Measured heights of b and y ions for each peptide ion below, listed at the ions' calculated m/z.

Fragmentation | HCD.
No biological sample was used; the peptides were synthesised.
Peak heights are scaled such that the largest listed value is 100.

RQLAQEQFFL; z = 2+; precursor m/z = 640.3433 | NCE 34
132.102	5	y1
279.170	38	y2
285.167	4	b2
299.177	8	b5²⁺
363.698	15	b6²⁺
398.251	14	b3
426.239	2	y3
427.728	5	b7²⁺
469.288	27	b4
501.262	15	b8²⁺
597.347	40	b5
726.389	44	b6
854.448	100	b7
1001.516	82	b8
1148.585	7	b9

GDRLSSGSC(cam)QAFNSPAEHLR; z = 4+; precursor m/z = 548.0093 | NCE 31
175.119	29	y1
288.203	12	y2
329.157	7	b3
357.517	5	y9³⁺
361.701	55	y6²⁺
380.683	10	b8²⁺
405.217	36	y7²⁺
425.262	26	y3
442.241	12	b4
460.698	7	b9²⁺
462.238	25	y8²⁺
477.226	11	y12³⁺
524.727	7	b10²⁺
529.273	27	b5
535.773	44	y9²⁺
554.305	29	y4
560.246	11	b11²⁺
571.291	55	y10²⁺
616.305	18	b6
625.342	23	y5
635.320	48	y11²⁺
673.326	43	b7
715.336	9	y12²⁺
722.394	100	y6
760.358	53	b8
809.426	33	y7
920.389	15	b9
923.469	23	y8
1070.538	7	y9

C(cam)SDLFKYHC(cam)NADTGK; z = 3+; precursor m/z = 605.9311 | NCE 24
147.113	11	y1
204.134	3	y2
248.070	13	b2
305.182	33	y3
363.097	12	b3
451.693	2	y8²⁺
476.181	4	b4
526.237	8	b8²⁺
533.225	8	y9²⁺
597.272	33	y10²⁺
605.289	100	y6
670.806	24	y11²⁺
727.348	22	y12²⁺
756.306	37	b12²⁺
765.320	12	y7
784.862	49	y13²⁺
828.378	19	y14²⁺
835.340	7	b14²⁺
902.378	3	y8
1065.442	3	y9

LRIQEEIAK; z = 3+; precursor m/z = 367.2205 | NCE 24
135.600	2	b2²⁺
147.113	57	y1
166.121	4	y3²⁺
192.142	2	b3²⁺
218.150	98	y2
256.171	16	b4²⁺
270.192	100	b2
320.692	10	b5²⁺
331.234	75	y3
383.277	42	b3
385.214	5	b6²⁺
415.735	6	y7²⁺
460.277	61	y4
477.274	4	b8²⁺
493.785	64	y8²⁺
511.335	67	b4
589.319	67	y5
640.378	42	b5
717.378	11	y6
769.420	28	b6
830.462	1	y7
882.504	3	b7

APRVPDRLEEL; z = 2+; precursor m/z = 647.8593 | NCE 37
132.102	23	y1
169.097	8	b2
325.198	32	b3
396.727	23	b7²⁺
424.267	13	b4
517.791	33	b9²⁺
563.814	8	y9²⁺
582.312	25	b10²⁺
612.341	25	y10²⁺
636.346	61	b6
659.372	44	y5
871.452	100	y7
970.520	48	y8

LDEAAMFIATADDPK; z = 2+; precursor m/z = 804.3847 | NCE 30
147.113	24	y1
229.118	61	b2
244.166	100	y2
358.161	38	b3
359.193	9	y3
429.198	27	b4
500.235	19	b5
545.257	18	y5
631.276	13	b6
646.304	35	y6
717.341	75	y7
778.344	12	b7
830.425	66	y8
977.494	86	y9
1108.534	54	y10
1179.571	38	y11
1249.577	7	b12
1250.609	18	y12
1379.651	5	y13
1494.678	5	y14

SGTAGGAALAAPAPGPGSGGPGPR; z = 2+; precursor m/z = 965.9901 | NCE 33
145.061	1	b2
175.119	1	y1
246.108	2	b3
272.172	2	y2
317.146	2	b4
426.246	3	y4
483.267	4	y5
502.226	7	b7
540.289	4	y6
552.283	2	y13²⁺
573.263	12	b8
686.347	6	b9
757.384	7	b10
781.395	5	y9
828.421	3	b11
838.417	3	y10
935.469	33	y11
1006.506	6	y12
1103.559	100	y13
1174.596	35	y14
1245.633	30	y15
1247.638	4	b16
1358.718	15	y16
1429.755	8	y17